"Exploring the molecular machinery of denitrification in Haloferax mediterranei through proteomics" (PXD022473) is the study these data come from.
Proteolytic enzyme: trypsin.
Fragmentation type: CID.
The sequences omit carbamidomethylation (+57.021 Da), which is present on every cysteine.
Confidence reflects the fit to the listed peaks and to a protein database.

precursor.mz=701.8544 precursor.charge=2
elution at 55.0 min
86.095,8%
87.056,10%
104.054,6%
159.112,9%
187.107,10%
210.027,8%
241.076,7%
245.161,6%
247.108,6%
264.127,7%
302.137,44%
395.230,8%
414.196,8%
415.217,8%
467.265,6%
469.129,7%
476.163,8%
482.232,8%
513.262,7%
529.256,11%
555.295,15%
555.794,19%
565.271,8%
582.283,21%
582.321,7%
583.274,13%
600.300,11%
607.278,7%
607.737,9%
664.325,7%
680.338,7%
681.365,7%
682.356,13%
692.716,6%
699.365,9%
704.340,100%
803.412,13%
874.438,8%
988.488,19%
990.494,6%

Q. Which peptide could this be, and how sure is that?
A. SVDLNAVPATEMR
Confidence in the match: almost certain, 99%

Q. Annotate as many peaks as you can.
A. 86.10: immonium L/I | 87.06: immonium N | 104.05: immonium M | 159.11: a(2) | 187.11: b(2) | 302.14: b(3) | 414.20: int(DLNA) | 415.22: b(4) | 529.26: b(5) | 582.28: b(6)-H2O | 583.27: b(6)-NH3 | 600.30: b(6) | 607.28: y(5) | 681.37: b(7)-H2O | 699.37: b(7) | 704.34: y(6) | 803.41: y(7) | 874.44: y(8) | 988.49: y(9)